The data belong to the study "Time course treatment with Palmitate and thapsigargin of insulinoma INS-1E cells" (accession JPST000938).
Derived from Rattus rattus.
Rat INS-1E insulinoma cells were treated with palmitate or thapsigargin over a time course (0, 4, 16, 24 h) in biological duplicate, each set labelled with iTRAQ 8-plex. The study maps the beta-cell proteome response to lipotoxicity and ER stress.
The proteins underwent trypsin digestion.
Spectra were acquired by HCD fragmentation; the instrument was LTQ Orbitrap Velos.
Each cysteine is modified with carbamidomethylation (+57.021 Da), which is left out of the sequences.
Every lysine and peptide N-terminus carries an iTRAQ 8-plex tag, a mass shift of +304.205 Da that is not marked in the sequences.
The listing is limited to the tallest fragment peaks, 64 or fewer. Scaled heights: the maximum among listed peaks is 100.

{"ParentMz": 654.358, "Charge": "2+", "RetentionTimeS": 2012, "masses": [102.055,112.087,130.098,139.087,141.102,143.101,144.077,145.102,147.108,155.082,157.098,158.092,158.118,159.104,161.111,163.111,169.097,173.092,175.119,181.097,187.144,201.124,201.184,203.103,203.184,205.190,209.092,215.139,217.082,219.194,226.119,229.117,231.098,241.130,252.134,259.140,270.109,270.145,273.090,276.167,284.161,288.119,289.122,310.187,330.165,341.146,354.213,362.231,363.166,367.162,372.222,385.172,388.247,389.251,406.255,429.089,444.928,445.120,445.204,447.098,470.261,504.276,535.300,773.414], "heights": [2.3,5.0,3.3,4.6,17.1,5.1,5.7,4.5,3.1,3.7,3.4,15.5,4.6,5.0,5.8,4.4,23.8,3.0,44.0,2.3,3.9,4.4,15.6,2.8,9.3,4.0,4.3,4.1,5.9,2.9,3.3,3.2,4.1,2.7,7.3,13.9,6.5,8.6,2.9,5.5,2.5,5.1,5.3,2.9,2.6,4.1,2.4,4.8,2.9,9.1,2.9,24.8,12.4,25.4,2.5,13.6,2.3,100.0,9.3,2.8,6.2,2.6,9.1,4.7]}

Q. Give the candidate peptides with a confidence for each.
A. TEPATDLTR
Estimated probability: 0.99
Competing matches: none

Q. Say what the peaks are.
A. 102.055 immonium E, 112.087 immonium R-NH3, 158.092 y1-NH3, 175.119 y1, 252.134 int(PAT-H2O), 259.140 y2-NH3, 270.109 int(ATD-H2O), 270.145 int(PAT), 276.167 y2, 288.119 int(ATD), 330.165 int(TDL), 372.222 y3-NH3, 385.172 int(PATD), 389.251 y3, 406.255 b1, 504.276 y4, 535.300 b2, 773.414 y7

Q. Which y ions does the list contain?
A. y1, y2, y3, y4 and y7.

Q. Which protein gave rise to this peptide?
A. Lanosterol synthase (Lss, P48450, Rattus norvegicus), residues 16 to 24.